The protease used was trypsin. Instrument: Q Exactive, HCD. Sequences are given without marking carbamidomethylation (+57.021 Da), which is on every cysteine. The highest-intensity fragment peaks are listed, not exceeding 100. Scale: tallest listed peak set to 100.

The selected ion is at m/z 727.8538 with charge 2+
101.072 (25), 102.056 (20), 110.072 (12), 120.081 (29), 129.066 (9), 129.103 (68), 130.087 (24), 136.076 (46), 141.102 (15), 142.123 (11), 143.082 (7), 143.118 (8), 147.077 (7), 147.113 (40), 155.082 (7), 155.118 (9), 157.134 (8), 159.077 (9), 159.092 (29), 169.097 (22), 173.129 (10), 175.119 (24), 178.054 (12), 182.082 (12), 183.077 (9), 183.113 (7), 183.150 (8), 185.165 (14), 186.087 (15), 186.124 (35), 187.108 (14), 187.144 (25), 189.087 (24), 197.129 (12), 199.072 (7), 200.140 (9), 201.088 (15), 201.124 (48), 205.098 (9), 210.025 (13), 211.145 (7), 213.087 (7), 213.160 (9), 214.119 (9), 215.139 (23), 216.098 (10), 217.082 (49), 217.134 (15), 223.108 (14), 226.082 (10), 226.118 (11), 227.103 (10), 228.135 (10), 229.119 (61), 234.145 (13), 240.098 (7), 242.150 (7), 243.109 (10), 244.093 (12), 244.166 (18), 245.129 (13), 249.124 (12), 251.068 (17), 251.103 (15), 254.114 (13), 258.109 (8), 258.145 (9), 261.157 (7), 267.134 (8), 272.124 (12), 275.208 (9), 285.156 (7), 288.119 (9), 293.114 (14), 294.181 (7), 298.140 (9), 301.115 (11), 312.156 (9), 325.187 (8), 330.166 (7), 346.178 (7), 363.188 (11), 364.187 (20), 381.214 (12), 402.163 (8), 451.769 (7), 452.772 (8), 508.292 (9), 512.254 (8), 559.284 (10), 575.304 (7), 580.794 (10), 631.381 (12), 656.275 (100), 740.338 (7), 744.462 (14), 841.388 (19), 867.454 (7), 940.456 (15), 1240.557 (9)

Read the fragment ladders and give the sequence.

Given a precursor m/z of 727.8538 and a charge of 2+, the neutral mass equals 1453.693 Da.

y ladder (C-terminus first), start = water + proton (19.018):
y1 147.113: +128.095 = K
y2 234.145: +87.032 = S
y3 381.214: +147.069 = F
y4 512.254: +131.040 = M
y6 740.338: +228.084 = a gap that fits M + P, or N + N (order open)
y7 841.388: +101.050 = T
y8 940.456: +99.068 = V
y 1240.557: +300.101 = a gap, not read here
From: last y ion; to: whole peptide (MH+); difference: 214.14 = a gap that fits L/I + T (order open)

b series, N-terminal end first, starting from the mass of a proton (1.007):
b2 215.139: +214.132 = a gap that fits L/I + T (order open)
b3 330.166: +115.027 = D

Joining the ladders at b 330.166 and y 940.456: 185.09 = a gap that fits A + N, or G + Q (order open)

Together the steps give [gap 214.132]D[gap 185.09]VT[gap 228.084]MFSK, with each open stretch written as its mass.

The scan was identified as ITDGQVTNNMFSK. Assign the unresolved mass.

214.132 = IT (calculated 214.132)
185.09 = GQ (calculated 185.080)
228.084 = NN (calculated 228.086)
Peptide mass: 1453.687 Da (calculated).

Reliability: confident
Fragment matches: 129.10: y1-H2O, 147.11: y1, 120.08: Imm-F, 101.07: Imm-Q, 187.14: a2, 130.09: y1-NH3, 215.14: b2, 364.19: y3-NH3, 841.39: y7, 940.46: y8, 234.15: y2, 197.13: b2-H2O, 381.21: y3, 312.16: b3-H2O, 1240.56: y11, 512.25: y4, 740.34: y6, 330.17: b3